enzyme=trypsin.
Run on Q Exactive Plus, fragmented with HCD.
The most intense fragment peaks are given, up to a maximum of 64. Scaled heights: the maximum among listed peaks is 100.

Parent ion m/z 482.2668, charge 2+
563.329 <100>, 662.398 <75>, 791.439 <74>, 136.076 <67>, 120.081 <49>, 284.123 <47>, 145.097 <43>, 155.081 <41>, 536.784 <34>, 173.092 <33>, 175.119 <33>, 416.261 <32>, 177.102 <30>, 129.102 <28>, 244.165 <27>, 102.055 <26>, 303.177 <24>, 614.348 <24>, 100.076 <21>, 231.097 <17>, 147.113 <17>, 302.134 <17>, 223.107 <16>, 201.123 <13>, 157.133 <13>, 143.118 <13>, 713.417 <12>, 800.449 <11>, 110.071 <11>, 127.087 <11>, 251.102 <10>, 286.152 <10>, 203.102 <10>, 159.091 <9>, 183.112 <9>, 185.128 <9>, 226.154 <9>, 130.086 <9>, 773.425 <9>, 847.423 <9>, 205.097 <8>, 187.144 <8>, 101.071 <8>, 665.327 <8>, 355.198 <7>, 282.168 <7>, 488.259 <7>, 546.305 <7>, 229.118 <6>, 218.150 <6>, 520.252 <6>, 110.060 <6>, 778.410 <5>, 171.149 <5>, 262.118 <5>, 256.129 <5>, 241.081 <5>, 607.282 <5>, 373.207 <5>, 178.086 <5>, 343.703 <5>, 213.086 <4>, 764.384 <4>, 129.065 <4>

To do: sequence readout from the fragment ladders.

The precursor appears at m/z 482.2668 with charge 2+; its neutral mass is 962.519 Da.

y series, read from the C-terminus, beginning at water plus a proton (19.018):
y1 175.119: +156.101 = R
y2 303.177: +128.058 = Q
y3 416.261: +113.084 = L/I
y4 563.329: +147.068 = F
y5 662.398: +99.069 = V
y6 791.439: +129.041 = E
Step from the final y ion to the whole peptide (MH+): 172.09 = possibly A + T

Take a proton (1.007) as the start and read the b series from the N-terminus:
b2 173.092: +172.085 = possibly A + T
b3 302.134: +129.042 = E

What the steps support is <gap 172.085>EVFLQR; they leave the rest open. L stands for leucine or isoleucine, which have the same mass.

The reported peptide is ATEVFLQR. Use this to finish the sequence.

Gap 172.085 -> AT (172.085)
The whole peptide comes to 962.519 Da, against 962.519 measured.

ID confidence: very strong, 99%
Ions assigned: 563.329 (y4), 662.398 (y5), 791.439 (y6), 120.081 (immonium F), 284.123 (b3-H2O), 145.097 (a2), 155.081 (b2-H2O), 173.092 (b2), 175.119 (y1), 416.261 (y3), 102.055 (immonium E), 303.177 (y2), 231.097 (TE internal), 302.134 (b3), 201.123 (EV-CO internal), 286.152 (y2-NH3), 203.102 (TE-CO internal), 773.425 (y6-H2O), 101.071 (immonium Q), 282.168 (y4++), 546.305 (y4-NH3), 229.118 (EV internal), 213.086 (TE-H2O internal)